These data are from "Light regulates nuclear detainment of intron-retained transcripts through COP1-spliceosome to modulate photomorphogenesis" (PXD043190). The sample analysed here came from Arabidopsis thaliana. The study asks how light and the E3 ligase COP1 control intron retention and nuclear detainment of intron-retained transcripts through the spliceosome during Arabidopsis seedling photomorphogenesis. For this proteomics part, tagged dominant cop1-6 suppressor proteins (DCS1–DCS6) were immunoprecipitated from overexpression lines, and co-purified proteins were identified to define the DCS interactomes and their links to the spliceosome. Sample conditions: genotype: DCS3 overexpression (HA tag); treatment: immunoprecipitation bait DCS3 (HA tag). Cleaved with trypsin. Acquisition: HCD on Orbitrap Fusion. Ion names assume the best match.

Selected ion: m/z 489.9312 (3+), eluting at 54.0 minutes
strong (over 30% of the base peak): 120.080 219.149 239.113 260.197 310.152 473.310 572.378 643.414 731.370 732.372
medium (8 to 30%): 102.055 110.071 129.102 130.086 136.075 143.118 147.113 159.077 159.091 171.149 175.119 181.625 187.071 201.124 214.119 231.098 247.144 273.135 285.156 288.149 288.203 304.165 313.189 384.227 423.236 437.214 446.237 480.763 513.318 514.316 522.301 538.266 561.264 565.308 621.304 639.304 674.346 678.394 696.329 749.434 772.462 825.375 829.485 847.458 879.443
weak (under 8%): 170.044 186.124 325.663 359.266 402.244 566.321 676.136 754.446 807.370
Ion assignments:
  147.113 y_1
  260.197 y_2
  359.266 y_3
  473.310 y_4
  572.378 y_5
  643.414 y_6
  772.462 y_7
  829.485 y_8
  239.113 b_2
  310.152 b_3
  423.236 b_4
  538.266 b_5
  639.304 b_6
  696.329 b_7
  825.375 b_8
  129.102 y_1-H2O
  130.086 y_1-NH3
  754.446 y_7-H2O
  621.304 b_6-H2O
  807.370 b_8-H2O
  285.156 internal AVN
  313.189 internal VNV
  384.227 internal AVNV
  437.214 internal HALD
  102.055 imm. E
  110.071 imm. H
Peptide: THALDTGEAVNVLK, 0.99
Modifications: none | Precursor mass error: -0.8 ppm | Share of listed intensity explained: 41% | Bonds covered: 12 of 13